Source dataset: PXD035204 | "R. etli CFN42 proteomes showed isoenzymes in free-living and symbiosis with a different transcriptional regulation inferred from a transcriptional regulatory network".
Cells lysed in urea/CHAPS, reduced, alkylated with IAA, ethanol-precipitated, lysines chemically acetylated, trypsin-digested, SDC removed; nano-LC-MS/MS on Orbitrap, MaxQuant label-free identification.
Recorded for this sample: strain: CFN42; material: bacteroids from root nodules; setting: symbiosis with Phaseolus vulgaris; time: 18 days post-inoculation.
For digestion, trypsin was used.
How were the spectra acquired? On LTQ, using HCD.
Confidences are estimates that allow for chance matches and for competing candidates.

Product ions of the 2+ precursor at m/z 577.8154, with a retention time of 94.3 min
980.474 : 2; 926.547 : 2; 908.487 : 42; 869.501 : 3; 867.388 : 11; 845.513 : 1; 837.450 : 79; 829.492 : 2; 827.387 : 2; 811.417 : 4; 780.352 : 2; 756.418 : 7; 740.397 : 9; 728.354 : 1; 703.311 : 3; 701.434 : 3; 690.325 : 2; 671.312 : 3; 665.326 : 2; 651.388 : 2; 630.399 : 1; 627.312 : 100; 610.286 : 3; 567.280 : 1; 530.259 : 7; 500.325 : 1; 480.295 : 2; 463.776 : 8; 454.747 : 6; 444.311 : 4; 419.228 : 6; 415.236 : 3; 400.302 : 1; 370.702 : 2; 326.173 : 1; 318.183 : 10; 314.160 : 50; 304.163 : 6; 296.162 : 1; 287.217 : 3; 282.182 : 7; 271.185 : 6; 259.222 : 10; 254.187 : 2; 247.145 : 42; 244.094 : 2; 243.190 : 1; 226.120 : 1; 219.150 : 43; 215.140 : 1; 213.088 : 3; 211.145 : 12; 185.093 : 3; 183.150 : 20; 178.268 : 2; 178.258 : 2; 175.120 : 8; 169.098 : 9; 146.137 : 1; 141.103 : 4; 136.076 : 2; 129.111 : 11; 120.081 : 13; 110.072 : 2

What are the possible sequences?
FVAPIPPEER (99%)

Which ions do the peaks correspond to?
175.12 -> y1; 304.16 -> y2; 530.26 -> y4; 627.31 -> y5; 314.16 -> y5^2; 740.40 -> y6; 370.70 -> y6^2; 837.45 -> y7; 419.23 -> y7^2; 908.49 -> y8; 454.75 -> y8^2; 247.15 -> b2; 318.18 -> b3; 415.24 -> b4; 610.29 -> y5-NH3; 219.15 -> a2; 141.10 -> int(AP-CO); 169.10 -> int(AP); 183.15 -> int(PI-CO); 211.15 -> int(PI); 282.18 -> int(API); 120.08 -> imm(F)